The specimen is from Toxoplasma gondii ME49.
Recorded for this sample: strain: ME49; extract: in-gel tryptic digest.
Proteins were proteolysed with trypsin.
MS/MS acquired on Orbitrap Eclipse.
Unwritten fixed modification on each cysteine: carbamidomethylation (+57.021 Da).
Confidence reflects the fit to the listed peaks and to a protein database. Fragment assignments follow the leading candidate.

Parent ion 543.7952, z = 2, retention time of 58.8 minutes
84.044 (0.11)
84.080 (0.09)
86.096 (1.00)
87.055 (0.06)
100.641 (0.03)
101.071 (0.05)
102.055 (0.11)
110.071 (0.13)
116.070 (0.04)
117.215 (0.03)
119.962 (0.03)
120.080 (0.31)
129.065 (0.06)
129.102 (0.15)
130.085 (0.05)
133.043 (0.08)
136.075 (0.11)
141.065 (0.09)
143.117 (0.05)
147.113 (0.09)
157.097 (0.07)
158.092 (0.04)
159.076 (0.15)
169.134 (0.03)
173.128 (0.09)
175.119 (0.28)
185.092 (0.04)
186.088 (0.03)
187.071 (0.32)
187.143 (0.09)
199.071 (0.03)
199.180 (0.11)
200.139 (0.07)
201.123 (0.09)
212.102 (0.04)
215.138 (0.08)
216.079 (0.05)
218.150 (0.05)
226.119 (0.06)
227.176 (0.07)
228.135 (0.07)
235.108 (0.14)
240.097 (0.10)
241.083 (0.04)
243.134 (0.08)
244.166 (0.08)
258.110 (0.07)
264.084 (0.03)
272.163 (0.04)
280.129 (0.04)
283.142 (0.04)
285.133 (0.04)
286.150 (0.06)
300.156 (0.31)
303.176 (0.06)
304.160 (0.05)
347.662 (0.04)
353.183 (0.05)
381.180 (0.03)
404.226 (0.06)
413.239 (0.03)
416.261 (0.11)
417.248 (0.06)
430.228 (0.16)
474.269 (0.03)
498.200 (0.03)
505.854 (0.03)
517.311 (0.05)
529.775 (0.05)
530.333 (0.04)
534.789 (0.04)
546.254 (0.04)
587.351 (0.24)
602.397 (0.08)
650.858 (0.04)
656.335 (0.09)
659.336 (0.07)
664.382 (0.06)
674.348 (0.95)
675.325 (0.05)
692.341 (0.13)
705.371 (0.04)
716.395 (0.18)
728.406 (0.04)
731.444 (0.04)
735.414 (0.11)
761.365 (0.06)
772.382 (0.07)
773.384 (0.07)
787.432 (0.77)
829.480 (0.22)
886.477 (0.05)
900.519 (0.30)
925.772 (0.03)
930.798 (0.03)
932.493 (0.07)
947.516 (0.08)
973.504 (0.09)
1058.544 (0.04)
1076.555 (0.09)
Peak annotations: y1 +R at 175.119, y2 +Q at 303.176, y3 +L at 416.261, y5 +EE at 674.348, y6 +L at 787.432, y7 +L at 900.519, b2 +GE at 187.071, b3 +L at 300.156, b4 +L at 413.239, y1-17 at 158.092, y2-17 at 286.150, y5-18 at 656.335, a2 at 159.076, a3 at 272.163, precursor-18^2 at 534.789, internal LL-28 at 199.180, internal EL-28 at 215.138, internal LL at 227.176, internal EL at 243.134, imm E-18 at 84.044, imm L/I at 86.096, imm Q at 101.071, imm E at 102.055
Leading candidate: GELLEELQR
Match confidence: 0.99
Alternatives: none close
Precursor mass error: +3.8 ppm
Share of listed intensity explained: 48%
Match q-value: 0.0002
Source protein: TRAPPC10/Trs130 N-terminal domain-containing protein (TGME49_227610, S8G6A7)
Position in protein: 744-752
Taxon: Toxoplasma gondii
Precursor neutral mass: 1085.576 Da